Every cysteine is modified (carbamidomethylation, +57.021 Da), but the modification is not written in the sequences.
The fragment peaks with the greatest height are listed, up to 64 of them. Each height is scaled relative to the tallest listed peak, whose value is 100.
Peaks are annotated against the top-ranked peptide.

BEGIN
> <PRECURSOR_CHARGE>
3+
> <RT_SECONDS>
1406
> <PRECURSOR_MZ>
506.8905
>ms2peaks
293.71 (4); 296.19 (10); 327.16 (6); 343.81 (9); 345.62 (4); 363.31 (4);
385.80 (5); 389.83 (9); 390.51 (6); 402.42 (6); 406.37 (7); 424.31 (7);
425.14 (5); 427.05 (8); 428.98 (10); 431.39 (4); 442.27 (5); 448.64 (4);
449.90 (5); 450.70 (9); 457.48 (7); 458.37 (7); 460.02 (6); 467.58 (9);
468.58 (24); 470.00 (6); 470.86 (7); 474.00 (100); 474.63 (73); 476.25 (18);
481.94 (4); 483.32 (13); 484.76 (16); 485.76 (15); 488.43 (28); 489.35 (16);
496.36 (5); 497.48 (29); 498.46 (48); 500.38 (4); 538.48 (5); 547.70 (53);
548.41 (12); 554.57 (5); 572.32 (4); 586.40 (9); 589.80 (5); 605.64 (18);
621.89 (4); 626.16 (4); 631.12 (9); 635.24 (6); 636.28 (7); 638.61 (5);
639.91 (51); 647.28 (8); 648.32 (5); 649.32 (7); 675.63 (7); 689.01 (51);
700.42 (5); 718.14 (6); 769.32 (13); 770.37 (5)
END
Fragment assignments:
586.40	y5
547.70	y10²⁺
605.64	y11²⁺
689.01	y12²⁺
483.32	y13³⁺
636.28	b6
467.58	b9²⁺
639.91	y12-H3PO4²⁺
327.16	b4-H3PO4
635.24	b7-H3PO4
474.00	precursor-H3PO4³⁺
Leading candidate: AAS[Phospho]DPNPAEPARDK
Conf.: very strong, 99%
Theoretical neutral mass: 1517.6512 Da
Mass error: -1.0 ppm
Bond coverage: 6 of 13
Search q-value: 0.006
Species: Mus musculus
Observed mass: 1517.650 Da
Order not shown by the fragments: P5-N6, P7-E9, P10-K14

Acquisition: The sample originates from Mus musculus. Experimental condition: run type: fraction series; material: testis; extract: phosphopeptides, SCX-IMAC enrichment; fraction: 9. The digestion used trypsin. The peptide ions were fragmented by CID; the mass spectrometer was LTQ Orbitrap. Fragments were measured at unit resolution, so match them within 0.5 m/z.